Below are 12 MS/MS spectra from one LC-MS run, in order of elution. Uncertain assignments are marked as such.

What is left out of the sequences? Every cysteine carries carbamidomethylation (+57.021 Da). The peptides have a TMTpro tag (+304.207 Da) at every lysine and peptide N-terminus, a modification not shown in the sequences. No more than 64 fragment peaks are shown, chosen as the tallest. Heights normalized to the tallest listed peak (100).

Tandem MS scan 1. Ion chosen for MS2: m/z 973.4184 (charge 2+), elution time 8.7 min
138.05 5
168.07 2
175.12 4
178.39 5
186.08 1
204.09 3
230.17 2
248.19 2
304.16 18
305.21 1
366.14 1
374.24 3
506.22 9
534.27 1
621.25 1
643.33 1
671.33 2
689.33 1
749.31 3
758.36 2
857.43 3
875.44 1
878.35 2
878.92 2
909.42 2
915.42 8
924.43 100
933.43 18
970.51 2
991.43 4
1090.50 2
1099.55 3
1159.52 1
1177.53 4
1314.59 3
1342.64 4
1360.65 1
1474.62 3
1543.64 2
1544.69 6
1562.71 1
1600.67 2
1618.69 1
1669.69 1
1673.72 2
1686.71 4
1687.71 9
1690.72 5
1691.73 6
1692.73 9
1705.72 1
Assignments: 175.12 -> y1, 304.16 -> y2, 506.22 -> y4, 621.25 -> y5, 749.31 -> y6, 878.35 -> y7, 991.43 -> y8, 1090.50 -> y9, 1177.53 -> y10, 1314.59 -> y11, 1474.62 -> y12, 1159.52 -> y10-H2O, 534.27 -> b2-H3PO4, 671.33 -> b3-H3PO4, 758.36 -> b4-H3PO4, 857.43 -> b5-H3PO4, 970.51 -> b6-H3PO4, 1099.55 -> b7-H3PO4, 1342.64 -> b9-H3PO4, 1544.69 -> b11-H3PO4, 1673.72 -> b12-H3PO4, 924.43 -> precursor-H3PO4++, 305.21 -> tag ion
ID: S[+79.9663]CHSVLEQDSDER
Reliability: almost certain
Measured neutral mass: 1944.822 Da

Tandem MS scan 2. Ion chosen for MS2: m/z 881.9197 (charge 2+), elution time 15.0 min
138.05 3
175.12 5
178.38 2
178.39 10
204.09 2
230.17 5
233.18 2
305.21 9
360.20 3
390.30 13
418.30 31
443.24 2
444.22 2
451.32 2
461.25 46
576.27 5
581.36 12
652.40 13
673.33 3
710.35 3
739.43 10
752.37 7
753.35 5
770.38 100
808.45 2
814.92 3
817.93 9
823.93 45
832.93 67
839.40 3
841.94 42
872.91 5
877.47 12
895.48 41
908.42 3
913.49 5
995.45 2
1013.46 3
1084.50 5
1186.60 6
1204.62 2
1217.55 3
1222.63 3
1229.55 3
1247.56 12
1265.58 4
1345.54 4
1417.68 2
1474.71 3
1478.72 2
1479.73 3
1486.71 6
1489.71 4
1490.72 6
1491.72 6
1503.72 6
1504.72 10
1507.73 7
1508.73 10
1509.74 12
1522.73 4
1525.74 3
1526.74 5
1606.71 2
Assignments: 175.12 -> y1, 360.20 -> y3, 461.25 -> y4, 576.27 -> y5, 673.33 -> y6, 770.38 -> y7, 1345.54 -> y12, 418.30 -> b1, 581.36 -> b2, 652.40 -> b3, 739.43 -> b4, 443.24 -> y4-H2O, 444.22 -> y4-NH3, 752.37 -> y7-H2O, 753.35 -> y7-NH3, 839.40 -> y8-H3PO4, 1013.46 -> y10-H3PO4, 1084.50 -> y11-H3PO4, 1247.56 -> y12-H3PO4, 808.45 -> b5-H2O, 895.48 -> b6-H3PO4, 1204.62 -> b9-H3PO4, 390.30 -> a1, 832.93 -> precursor-H3PO4++, 872.91 -> precursor-H2O++, 305.21 -> tag ion
ID: IYASSS[+79.9663]PPDTGQR
Reliability: highly likely
Alternative assignments: IYASS[+79.9663]SPPDTGQR, less likely
Same sequence; the site is what is uncertain.
Protein's organism: Mus musculus
Measured neutral mass: 1761.825 Da

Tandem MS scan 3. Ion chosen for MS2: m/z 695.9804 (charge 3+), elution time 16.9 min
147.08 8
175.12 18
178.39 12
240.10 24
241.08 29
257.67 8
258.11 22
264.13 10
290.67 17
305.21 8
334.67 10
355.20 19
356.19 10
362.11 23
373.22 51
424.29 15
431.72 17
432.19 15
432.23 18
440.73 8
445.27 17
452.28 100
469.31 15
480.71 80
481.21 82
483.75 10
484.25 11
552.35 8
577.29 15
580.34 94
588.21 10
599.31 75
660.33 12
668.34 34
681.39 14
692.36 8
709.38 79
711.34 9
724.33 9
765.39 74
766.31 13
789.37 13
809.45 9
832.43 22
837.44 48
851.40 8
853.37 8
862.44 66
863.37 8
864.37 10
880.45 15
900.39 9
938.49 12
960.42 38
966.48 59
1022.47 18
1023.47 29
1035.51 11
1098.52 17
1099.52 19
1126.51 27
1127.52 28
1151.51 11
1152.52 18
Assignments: 175.12 -> y1, 373.22 -> y3, 599.31 -> y5, 766.31 -> y6, 863.37 -> y7, 432.19 -> y7++, 960.42 -> y8, 480.71 -> y8++, 452.28 -> b1, 580.34 -> b2, 709.38 -> b3, 837.44 -> b4, 966.48 -> b5, 1126.51 -> b6, 356.19 -> y3-NH3, 484.25 -> y4-H2O, 668.34 -> y6-H3PO4, 334.67 -> y6-H3PO4++, 765.39 -> y7-H3PO4, 862.44 -> y8-H3PO4, 431.72 -> y8-H3PO4++, 1022.47 -> y9-H3PO4, 1151.51 -> y10-H3PO4, 692.36 -> b3-NH3, 424.29 -> a1, 552.35 -> a2, 681.39 -> a3, 809.45 -> a4, 938.49 -> a5, 1098.52 -> a6, 240.10 -> int(QE-H2O), 258.11 -> int(QE), 362.11 -> int(PPS[+79.9663]), 588.21 -> int(PPS[+79.9663]PE), 305.21 -> tag ion, 432.23 -> y8-H3PO4++ isotope, 481.21 -> y8++ isotope, 1099.52 -> a6 isotope, 1127.52 -> b6 isotope
ID: FQEQECPPS[+79.9663]PEPTR
Reliability: almost certain
Protein's organism: Mus musculus
Measured neutral mass: 2084.919 Da

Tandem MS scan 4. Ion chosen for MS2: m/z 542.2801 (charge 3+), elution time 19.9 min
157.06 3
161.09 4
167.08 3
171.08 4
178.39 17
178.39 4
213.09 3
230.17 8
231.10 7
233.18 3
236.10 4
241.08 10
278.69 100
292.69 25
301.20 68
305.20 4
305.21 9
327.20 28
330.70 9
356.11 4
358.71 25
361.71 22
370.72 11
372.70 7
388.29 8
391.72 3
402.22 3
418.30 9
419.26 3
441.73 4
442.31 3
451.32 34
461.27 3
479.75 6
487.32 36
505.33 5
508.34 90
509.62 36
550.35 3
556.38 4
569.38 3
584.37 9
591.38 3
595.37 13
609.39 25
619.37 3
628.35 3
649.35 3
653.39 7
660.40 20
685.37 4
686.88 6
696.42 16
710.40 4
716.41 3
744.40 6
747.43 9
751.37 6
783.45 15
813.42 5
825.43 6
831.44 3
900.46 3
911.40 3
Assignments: 451.32 -> y1, 508.34 -> y2, 609.39 -> y3, 305.20 -> y3++, 696.42 -> y4, 783.45 -> y5, 418.30 -> b1, 591.38 -> y3-H2O, 487.32 -> b2-H3PO4, 584.37 -> b3-H3PO4, 744.40 -> b4-H3PO4, 831.44 -> b5-H3PO4, 911.40 -> b5-H2O, 509.62 -> precursor-H3PO4+++, 305.21 -> tag ion
ID: LS[+79.9663]PCSSTGK
Reliability: almost certain
Protein's organism: Mus musculus
Measured neutral mass: 1623.818 Da

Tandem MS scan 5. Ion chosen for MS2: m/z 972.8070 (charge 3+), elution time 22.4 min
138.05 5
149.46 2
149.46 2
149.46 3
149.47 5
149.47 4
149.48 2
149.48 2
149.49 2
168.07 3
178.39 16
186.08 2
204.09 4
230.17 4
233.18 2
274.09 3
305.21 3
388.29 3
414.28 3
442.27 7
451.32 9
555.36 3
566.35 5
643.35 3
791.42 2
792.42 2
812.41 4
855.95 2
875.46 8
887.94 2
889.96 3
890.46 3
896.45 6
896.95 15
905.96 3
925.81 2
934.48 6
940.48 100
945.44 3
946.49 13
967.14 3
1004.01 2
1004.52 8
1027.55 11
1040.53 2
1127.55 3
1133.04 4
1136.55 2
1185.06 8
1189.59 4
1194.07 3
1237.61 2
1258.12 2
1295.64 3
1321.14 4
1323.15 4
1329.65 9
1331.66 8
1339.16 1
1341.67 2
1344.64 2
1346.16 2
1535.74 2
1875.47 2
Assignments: 451.32 -> y1, 566.35 -> y2, 812.41 -> y4, 1040.53 -> y6, 945.44 -> y13++, 442.27 -> b1, 555.36 -> b2, 1027.55 -> b6, 791.42 -> b11++, 1237.61 -> y8-H3PO4, 896.45 -> y13-H3PO4++, 889.96 -> b13-H3PO4++, 1004.01 -> b15-H3PO4++, 414.28 -> a1, 967.14 -> precursor-NH3+++, 305.21 -> tag ion, 890.46 -> b13-H3PO4++ isotope
ID: HLTQQDTRPAEQS[+79.9663]LDMDDK
Reliability: highly likely
Protein's organism: Mus musculus
Measured neutral mass: 2915.399 Da

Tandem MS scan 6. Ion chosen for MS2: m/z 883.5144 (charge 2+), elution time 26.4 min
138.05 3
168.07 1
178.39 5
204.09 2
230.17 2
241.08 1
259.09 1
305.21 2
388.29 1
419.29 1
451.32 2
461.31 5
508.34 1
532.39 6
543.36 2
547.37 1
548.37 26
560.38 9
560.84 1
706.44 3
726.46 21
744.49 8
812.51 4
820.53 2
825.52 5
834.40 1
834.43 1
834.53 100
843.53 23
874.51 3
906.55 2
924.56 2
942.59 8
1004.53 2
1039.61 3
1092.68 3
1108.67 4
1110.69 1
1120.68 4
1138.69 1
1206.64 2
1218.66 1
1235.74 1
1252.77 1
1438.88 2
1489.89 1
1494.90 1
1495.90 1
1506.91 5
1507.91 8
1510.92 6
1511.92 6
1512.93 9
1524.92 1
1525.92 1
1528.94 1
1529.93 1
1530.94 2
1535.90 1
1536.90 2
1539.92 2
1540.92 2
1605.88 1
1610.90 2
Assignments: 451.32 -> y1, 548.37 -> y2, 744.49 -> y4, 942.59 -> y6, 1206.64 -> y8, 461.31 -> b1, 560.38 -> b2, 1218.66 -> b8, 1108.67 -> y8-H3PO4, 543.36 -> b2-NH3, 726.46 -> b4-H3PO4, 924.56 -> b6-H3PO4, 1004.53 -> b6-H2O, 1120.68 -> b8-H3PO4, 560.84 -> b8-H3PO4++, 532.39 -> a2, 834.53 -> precursor-H3PO4++, 874.51 -> precursor-H2O++, 305.21 -> tag ion
ID: RVPS[+79.9663]PTPVPK
Reliability: almost certain
Protein's organism: Mus musculus
Measured neutral mass: 1765.014 Da

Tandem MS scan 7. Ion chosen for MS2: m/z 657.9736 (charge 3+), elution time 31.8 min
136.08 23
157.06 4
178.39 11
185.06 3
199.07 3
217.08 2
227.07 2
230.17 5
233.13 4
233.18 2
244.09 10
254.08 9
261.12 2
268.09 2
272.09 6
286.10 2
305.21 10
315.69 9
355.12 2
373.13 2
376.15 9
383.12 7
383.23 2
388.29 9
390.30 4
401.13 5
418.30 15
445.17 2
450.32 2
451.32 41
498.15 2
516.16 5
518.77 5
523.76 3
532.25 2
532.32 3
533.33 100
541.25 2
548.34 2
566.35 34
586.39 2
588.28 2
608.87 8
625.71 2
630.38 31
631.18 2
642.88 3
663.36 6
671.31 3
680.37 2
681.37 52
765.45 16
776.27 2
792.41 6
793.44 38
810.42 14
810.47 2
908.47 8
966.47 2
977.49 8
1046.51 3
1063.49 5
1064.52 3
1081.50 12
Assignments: 451.32 -> y1, 566.35 -> y2, 681.37 -> y3, 810.42 -> y4, 418.30 -> b1, 533.33 -> b2, 630.38 -> b3, 793.44 -> b4, 908.47 -> b5, 548.34 -> y2-H2O, 663.36 -> y3-H2O, 792.41 -> y4-H2O, 966.47 -> y6-H3PO4, 1081.50 -> y7-H3PO4, 541.25 -> y7-H3PO4++, 671.31 -> y9-H3PO4++, 977.49 -> b6-H3PO4, 1064.52 -> b7-H3PO4, 390.30 -> a1, 765.45 -> a4, 199.07 -> int(SE-H2O), 217.08 -> int(SE), 233.13 -> int(PY-CO), 261.12 -> int(PY), 376.15 -> int(DPY), 136.08 -> immonium Y, 305.21 -> tag ion
ID: LDPYDS[+79.9663]SEDDK
Reliability: more likely than not
Alternative assignments: LDPYDSS[+79.9663]EDDK, less likely
Same sequence; the site is what is uncertain.
Protein's organism: Mus musculus
Measured neutral mass: 1970.899 Da

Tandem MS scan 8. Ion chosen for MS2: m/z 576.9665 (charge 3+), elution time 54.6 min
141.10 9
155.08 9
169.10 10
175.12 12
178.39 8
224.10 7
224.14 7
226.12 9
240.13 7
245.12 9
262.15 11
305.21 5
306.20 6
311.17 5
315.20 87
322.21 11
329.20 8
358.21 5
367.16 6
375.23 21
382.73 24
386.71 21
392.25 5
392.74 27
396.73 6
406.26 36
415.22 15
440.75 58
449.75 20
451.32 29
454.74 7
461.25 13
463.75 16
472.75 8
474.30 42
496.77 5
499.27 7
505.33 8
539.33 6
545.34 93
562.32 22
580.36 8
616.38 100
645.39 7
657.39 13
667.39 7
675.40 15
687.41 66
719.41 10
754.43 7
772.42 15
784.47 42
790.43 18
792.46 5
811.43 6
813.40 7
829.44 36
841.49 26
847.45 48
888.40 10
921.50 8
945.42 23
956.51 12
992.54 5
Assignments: 175.12 -> y1, 262.15 -> y2, 375.23 -> y3, 474.30 -> y4, 545.34 -> y5, 616.38 -> y6, 687.41 -> y7, 784.47 -> y8, 392.74 -> y8++, 841.49 -> y9, 956.51 -> y10, 406.26 -> b1, 888.40 -> b5, 945.42 -> b6, 245.12 -> y2-NH3, 358.21 -> y3-NH3, 562.32 -> b3-H3PO4, 675.40 -> b4-H3PO4, 790.43 -> b5-H3PO4, 847.45 -> b6-H3PO4, 141.10 -> int(PA-CO), 155.08 -> int(GP), 169.10 -> int(PA), 226.12 -> int(GPA), 240.13 -> int(PAA), 311.17 -> int(PAAA), 305.21 -> tag ion
ID: TSS[+79.9663]LDGPAAAVLSR
Reliability: about even
Alternative assignments: TS[+79.9663]SLDGPAAAVLSR, about even
Same sequence; the site is what is uncertain.
Protein's organism: Mus musculus
Measured neutral mass: 1727.878 Da

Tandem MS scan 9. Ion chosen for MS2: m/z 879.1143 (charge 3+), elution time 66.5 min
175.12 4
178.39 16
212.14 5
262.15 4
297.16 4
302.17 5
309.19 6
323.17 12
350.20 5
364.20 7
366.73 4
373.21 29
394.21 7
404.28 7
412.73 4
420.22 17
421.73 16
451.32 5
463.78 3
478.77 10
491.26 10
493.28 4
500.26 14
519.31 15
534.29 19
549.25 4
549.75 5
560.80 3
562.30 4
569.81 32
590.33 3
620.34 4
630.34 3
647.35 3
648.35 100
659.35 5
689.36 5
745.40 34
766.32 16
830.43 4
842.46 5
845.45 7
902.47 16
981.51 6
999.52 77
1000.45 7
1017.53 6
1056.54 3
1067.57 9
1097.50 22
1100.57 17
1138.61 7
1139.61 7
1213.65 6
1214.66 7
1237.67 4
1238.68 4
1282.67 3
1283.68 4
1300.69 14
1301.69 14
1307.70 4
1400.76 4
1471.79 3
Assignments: 175.12 -> y1, 262.15 -> y2, 620.34 -> y6, 1000.45 -> y10, 1097.50 -> y11, 549.25 -> y11++, 404.28 -> b1, 519.31 -> b2, 648.35 -> b3, 745.40 -> b4, 842.46 -> b5, 1067.57 -> b7, 1138.61 -> b8, 1237.67 -> b9, 689.36 -> y7-H3PO4, 845.45 -> y9-H3PO4, 902.47 -> y10-H3PO4, 999.52 -> y11-H3PO4, 500.26 -> y11-H3PO4++, 1100.57 -> y12-H3PO4, 1213.65 -> y13-H3PO4, 1300.69 -> y14-H3PO4, 630.34 -> b3-H2O, 297.16 -> int(PQA), 302.17 -> int(SLT), 323.17 -> int(PPQ), 394.21 -> int(PPQA), 420.22 -> int(PPPQ), 491.26 -> int(PPPQA), 493.28 -> int(PPQAV), 590.33 -> int(PPPQAV), 549.75 -> y11++ isotope, 1139.61 -> b8 isotope, 1214.66 -> y13-H3PO4 isotope, 1238.68 -> b9 isotope, 1301.69 -> y14-H3PO4 isotope
ID: VDEPPPQAVSLTPGGVS[+79.9663]SSALSR
Reliability: highly likely
Protein's organism: Mus musculus
Measured neutral mass: 2634.321 Da

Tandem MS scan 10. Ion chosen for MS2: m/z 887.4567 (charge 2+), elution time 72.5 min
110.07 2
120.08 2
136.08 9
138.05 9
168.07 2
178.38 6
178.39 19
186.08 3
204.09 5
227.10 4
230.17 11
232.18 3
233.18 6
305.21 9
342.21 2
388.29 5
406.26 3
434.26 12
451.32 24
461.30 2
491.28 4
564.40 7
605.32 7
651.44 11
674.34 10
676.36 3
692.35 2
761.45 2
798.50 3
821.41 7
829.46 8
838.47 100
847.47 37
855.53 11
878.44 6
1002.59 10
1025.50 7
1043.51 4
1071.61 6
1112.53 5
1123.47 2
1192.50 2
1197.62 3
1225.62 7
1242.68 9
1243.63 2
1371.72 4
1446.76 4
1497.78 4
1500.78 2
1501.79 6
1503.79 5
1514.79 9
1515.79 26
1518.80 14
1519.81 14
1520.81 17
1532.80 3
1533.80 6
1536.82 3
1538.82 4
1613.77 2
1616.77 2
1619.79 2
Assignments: 451.32 -> y1, 564.40 -> y2, 651.44 -> y3, 798.50 -> y4, 855.53 -> y5, 1002.59 -> y6, 434.26 -> b1, 491.28 -> b2, 605.32 -> b3, 1123.47 -> b7, 1071.61 -> y7-H3PO4, 1242.68 -> y9-H3PO4, 674.34 -> b4-H3PO4, 821.41 -> b5-H3PO4, 1025.50 -> b7-H3PO4, 1112.53 -> b8-H3PO4, 1192.50 -> b8-H2O, 1225.62 -> b9-H3PO4, 406.26 -> a1, 838.47 -> precursor-H3PO4++, 120.08 -> immonium F, 305.21 -> tag ion
ID: EGNS[+79.9663]FGFSLK
Reliability: almost certain
Protein's organism: Mus musculus
Measured neutral mass: 1772.899 Da

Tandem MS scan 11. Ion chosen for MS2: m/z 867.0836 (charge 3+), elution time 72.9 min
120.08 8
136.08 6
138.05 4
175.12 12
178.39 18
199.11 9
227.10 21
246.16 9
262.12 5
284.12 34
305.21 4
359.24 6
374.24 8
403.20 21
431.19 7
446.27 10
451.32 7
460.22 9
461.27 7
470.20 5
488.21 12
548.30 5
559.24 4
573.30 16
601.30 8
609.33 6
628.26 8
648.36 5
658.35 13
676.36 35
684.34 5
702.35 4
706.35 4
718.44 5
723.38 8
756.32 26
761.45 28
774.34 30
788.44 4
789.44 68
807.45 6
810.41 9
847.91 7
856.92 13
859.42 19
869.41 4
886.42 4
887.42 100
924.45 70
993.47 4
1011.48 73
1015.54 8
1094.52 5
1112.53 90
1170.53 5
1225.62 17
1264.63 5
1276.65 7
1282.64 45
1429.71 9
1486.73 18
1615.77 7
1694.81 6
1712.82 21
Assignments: 175.12 -> y1, 246.16 -> y2, 359.24 -> y3, 446.27 -> y4, 609.33 -> y5, 723.38 -> y6, 810.41 -> y7, 924.45 -> y9, 1011.48 -> y10, 1112.53 -> y11, 1225.62 -> y12, 1282.64 -> y13, 1429.71 -> y14, 1486.73 -> y15, 1615.77 -> y16, 1712.82 -> y17, 856.92 -> y17++, 559.24 -> b2, 774.34 -> b4, 887.42 -> b5, 1170.53 -> b8, 706.35 -> y6-NH3, 993.47 -> y10-H2O, 1094.52 -> y11-H2O, 1264.63 -> y13-H2O, 1694.81 -> y17-H2O, 847.91 -> y17-H2O++, 461.27 -> b2-H3PO4, 548.30 -> b3-H3PO4, 628.26 -> b3-H2O, 676.36 -> b4-H3PO4, 756.32 -> b4-H2O, 789.44 -> b5-H3PO4, 869.41 -> b5-H2O, 1015.54 -> b7-H3PO4, 1276.65 -> b10-H3PO4, 859.42 -> a5, 199.11 -> int(PE-CO), 227.10 -> int(PE), 262.12 -> int(GFG), 284.12 -> int(PEG), 431.19 -> int(PEGF), 488.21 -> int(PEGFG), 601.30 -> int(PEGFGL), 120.08 -> immonium F, 136.08 -> immonium Y, 305.21 -> tag ion
ID: S[+79.9663]SSQIPEGFGLTSGGSNYSLAR
Reliability: more likely than not
Alternative assignments: SS[+79.9663]SQIPEGFGLTSGGSNYSLAR, less likely
Same sequence; the site is what is uncertain.
Protein's organism: Mus musculus
Measured neutral mass: 2598.229 Da

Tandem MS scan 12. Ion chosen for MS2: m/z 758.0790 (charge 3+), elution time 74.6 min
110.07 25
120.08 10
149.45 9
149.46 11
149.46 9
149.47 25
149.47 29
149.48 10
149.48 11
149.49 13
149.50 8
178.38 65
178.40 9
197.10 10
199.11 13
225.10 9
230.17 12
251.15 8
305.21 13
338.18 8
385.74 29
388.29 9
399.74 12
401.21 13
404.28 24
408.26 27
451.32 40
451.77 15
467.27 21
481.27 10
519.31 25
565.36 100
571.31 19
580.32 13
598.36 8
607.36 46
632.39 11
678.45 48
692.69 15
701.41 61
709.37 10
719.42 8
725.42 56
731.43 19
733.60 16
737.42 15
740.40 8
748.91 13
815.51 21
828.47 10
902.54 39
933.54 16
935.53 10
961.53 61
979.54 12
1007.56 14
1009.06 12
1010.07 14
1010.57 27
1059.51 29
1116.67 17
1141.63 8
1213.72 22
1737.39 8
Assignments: 451.32 -> y1, 565.36 -> y2, 678.45 -> y3, 815.51 -> y4, 408.26 -> y4++, 902.54 -> y5, 451.77 -> y5++, 1116.67 -> y7, 1213.72 -> y8, 607.36 -> y8++, 737.42 -> y10++, 404.28 -> b1, 519.31 -> b2, 632.39 -> b3, 1059.51 -> b6, 598.36 -> y8-H2O++, 828.47 -> y12-H3PO4++, 701.41 -> b4-H3PO4, 961.53 -> b6-H3PO4, 748.91 -> b11-H3PO4++, 725.42 -> precursor-H3PO4+++, 197.10 -> int(SH-CO), 199.11 -> int(PT), 225.10 -> int(SH), 251.15 -> int(HI), 338.18 -> int(ISH), 110.07 -> immonium H, 305.21 -> tag ion
ID: VDLS[+79.9663]PYPTISHINK
Reliability: almost certain
Protein's organism: Mus musculus
Measured neutral mass: 2271.215 Da

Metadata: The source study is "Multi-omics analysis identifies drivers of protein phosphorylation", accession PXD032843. Sample source (organism): Mus musculus. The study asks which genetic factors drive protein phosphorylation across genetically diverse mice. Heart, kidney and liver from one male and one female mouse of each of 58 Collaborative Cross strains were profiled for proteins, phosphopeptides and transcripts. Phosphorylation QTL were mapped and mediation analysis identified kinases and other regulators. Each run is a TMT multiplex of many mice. The sample: strain: Collaborative Cross strains (mixed in multiplex); material: kidney; treatment: fasted 6 hours; extract: Fe-NTA phosphopeptide enrichment; multiplexed samples: male and female mice of 58 Collaborative Cross strains plus pooled reference. Protease: trypsin. The data were collected using HCD fragmentation.